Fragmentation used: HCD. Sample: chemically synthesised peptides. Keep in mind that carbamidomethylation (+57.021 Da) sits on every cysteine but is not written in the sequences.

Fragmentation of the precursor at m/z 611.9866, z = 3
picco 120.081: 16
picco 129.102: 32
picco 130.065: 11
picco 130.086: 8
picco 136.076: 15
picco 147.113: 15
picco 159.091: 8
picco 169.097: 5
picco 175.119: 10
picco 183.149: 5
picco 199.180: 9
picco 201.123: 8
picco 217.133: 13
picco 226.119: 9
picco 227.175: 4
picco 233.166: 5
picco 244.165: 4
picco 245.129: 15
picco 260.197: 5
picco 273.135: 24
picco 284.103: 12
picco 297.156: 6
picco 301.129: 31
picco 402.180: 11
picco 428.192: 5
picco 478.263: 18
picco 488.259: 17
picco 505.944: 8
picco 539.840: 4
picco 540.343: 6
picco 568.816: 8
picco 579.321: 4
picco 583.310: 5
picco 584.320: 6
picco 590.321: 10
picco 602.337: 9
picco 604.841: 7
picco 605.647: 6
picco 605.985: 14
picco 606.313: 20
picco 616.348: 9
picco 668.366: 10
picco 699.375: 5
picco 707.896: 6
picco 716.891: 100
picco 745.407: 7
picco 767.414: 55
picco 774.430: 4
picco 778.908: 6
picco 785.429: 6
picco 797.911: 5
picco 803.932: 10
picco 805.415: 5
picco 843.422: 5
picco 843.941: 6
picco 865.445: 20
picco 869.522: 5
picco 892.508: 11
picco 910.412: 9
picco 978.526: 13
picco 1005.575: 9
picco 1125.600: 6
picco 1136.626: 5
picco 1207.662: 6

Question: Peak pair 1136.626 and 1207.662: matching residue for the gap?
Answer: The difference is 71.036, which corresponds to alanine (A), residue mass 71.037.

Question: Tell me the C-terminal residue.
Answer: The residue is arginine (R).

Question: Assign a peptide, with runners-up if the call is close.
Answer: NWTPQAMLYLKGAQGR 0.99

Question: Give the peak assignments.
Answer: 136.076 -> imm Y | 159.091 -> imm W | 175.119 -> y1 | 226.119 -> internal PQ | 273.135 -> a2 | 284.103 -> b2-NH3 | 297.156 -> internal PQA | 301.129 -> b2 | 402.180 -> b3 | 478.263 -> y13 3+ | 488.259 -> y5 | 568.816 -> y10 2+ | 605.985 -> parent-H2O 3+ | 606.313 -> parent-NH3 3+ | 616.348 -> y6 | 668.366 -> y12 2+ | 716.891 -> y13 2+ | 767.414 -> y14 2+ | 892.508 -> y8 | 1005.575 -> y9 | 1136.626 -> y10 | 1207.662 -> y11